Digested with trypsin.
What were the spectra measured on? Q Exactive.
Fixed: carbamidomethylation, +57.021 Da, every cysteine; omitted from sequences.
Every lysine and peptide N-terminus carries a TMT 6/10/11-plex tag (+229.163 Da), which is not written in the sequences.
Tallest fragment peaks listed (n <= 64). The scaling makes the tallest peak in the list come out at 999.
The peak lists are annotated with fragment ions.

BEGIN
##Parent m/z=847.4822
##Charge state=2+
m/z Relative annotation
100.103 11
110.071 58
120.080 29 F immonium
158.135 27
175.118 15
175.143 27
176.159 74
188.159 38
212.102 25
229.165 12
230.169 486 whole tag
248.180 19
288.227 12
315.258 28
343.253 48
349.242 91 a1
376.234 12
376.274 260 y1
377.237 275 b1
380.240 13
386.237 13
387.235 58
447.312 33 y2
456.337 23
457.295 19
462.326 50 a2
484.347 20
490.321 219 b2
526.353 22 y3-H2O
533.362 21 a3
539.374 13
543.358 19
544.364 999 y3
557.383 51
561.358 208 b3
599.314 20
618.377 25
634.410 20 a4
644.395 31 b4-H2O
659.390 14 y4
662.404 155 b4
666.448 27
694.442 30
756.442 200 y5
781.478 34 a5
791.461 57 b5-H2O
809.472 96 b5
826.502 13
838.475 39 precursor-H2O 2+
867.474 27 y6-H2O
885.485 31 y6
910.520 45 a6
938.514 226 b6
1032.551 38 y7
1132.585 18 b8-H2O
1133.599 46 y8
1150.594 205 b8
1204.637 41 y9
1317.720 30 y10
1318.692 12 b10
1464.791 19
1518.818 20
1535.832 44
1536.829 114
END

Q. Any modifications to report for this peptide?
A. Negative.

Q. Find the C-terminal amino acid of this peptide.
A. Lysine, K.

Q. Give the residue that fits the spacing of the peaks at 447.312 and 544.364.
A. Here the gap is 97.052, a match for proline (P) with its residue mass of 97.053.

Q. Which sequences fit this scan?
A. FLATFEPDPAK
How sure: secure

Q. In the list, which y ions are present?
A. y1, y2, y3, y4, y5, y6, y7, y8, y9 and y10.

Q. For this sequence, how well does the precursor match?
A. The theoretical m/z is 847.4819, which gives an error of +0.4 ppm.

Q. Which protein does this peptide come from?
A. EF-hand domain-containing protein (NEMVEDRAFT_v1g131227, A7STK5), residues 163 to 173 (shared; other genes: 1).